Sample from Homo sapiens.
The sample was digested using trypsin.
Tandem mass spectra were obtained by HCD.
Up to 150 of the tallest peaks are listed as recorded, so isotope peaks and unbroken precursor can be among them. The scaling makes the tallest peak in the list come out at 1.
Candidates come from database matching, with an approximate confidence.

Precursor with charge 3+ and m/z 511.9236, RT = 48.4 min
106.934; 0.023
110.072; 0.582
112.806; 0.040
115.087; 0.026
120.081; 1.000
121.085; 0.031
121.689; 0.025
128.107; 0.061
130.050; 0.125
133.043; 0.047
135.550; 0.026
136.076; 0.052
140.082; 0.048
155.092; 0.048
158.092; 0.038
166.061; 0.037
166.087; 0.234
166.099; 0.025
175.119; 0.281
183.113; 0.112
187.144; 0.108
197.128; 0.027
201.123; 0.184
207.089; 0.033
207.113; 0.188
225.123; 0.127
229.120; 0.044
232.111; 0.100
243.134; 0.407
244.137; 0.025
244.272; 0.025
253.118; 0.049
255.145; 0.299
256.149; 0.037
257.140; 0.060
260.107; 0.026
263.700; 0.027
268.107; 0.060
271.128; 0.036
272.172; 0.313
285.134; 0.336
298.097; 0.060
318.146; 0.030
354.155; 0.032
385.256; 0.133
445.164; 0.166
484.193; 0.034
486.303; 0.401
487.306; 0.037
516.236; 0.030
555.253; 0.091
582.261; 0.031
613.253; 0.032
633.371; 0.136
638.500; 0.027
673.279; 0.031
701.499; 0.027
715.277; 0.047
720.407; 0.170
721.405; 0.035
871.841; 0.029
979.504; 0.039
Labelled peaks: 175.12 y1 +R, 272.17 y2 +P, 385.26 y3 +L, 486.30 y4 +T, 633.37 y5 +F, 720.41 y6 +S, 979.50 y8 +C[Carbamidomethyl]V, 271.13 b2 +[Acetyl]-DL, 555.25 b4 +FH, 158.09 y1-NH3, 255.15 y2-NH3, 253.12 b2-H2O, 130.05 a1, 243.13 a2, 232.11 C[Carbamidomethyl]V-CO internal, 257.14 FH-CO internal, 260.11 C[Carbamidomethyl]V internal, 285.13 FH internal, 298.10 HC[Carbamidomethyl] internal, 445.16 FHC[Carbamidomethyl] internal, 484.19 HC[Carbamidomethyl]VS internal, 110.07 imm(H), 120.08 imm(F), 133.04 imm(C(cam)), 121.09 imm(F) 13C, 244.14 a2 13C, 256.15 y2-NH3 13C, 487.31 y4 13C, 721.41 y6 13C
Best candidate: [Acetyl]-DLFHC[Carbamidomethyl]VSFTLPR
Probability correct: 99%
Elemental formula: C70H104N18O19S
Calculated mass: 1532.7446 Da
Precursor error: +2.9 ppm
Explained intensity: 73%
Bonds covered: 8 of 11
From protein: Pregnancy zone protein (PZP, P20742)
Residues: 81-92
Protein's organism: Homo sapiens
Neutral mass: 1532.749 Da
Order not fixed by the main ion series: D1-L2, F3-H4, C5-V6